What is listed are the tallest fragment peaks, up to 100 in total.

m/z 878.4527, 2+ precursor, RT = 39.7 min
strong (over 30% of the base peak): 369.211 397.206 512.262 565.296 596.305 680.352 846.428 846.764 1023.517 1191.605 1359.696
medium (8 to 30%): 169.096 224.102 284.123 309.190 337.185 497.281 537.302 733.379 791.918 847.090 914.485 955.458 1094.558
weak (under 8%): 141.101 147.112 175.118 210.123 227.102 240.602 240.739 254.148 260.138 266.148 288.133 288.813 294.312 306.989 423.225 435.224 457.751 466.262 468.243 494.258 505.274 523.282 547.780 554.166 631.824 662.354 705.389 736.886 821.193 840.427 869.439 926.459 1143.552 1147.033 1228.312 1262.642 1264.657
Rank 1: (ac)-PSGLPAPAPGPTSSPGPAR
Probability: 99%
Error: -2.4 ppm
Matched intensity: 76%
Bond coverage: 11 of 18
Protein match: Tetratricopeptide repeat protein 9B (TTC9B, Q8N6N2)
Protein positions: 103-121
Organism: Homo sapiens
Neutral mass: 1754.891 Da
Residues the ladder does not order: P1-S2, P11-S14, P15-A18
Peak annotations: y15 at 1359.696, y13 at 1191.605, y11 at 1023.517, a4 at 369.211, y15^2 at 680.352, b4 at 397.206, y13^2 at 596.305, y11^2 at 512.262, b6 at 565.296, b3 at 284.123, a6 at 537.302, int(PAPA) at 337.185, b8 at 733.379, y5 at 497.281, int(PA) at 169.096, y12 at 1094.558, y14 at 1262.642, b5 at 494.258, b2 at 227.102, y9 at 869.439, y14^2 at 631.824, a8 at 705.389, int(PAP) at 266.148, y10 at 926.459, y12^2 at 547.780, int(PA-28) at 141.101, y16^2 at 736.886, y9^2 at 435.224, a5 at 466.262, y1 at 175.118

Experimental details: Origin (species): Homo sapiens. Protease used: trypsin. Which fragmentation method? HCD.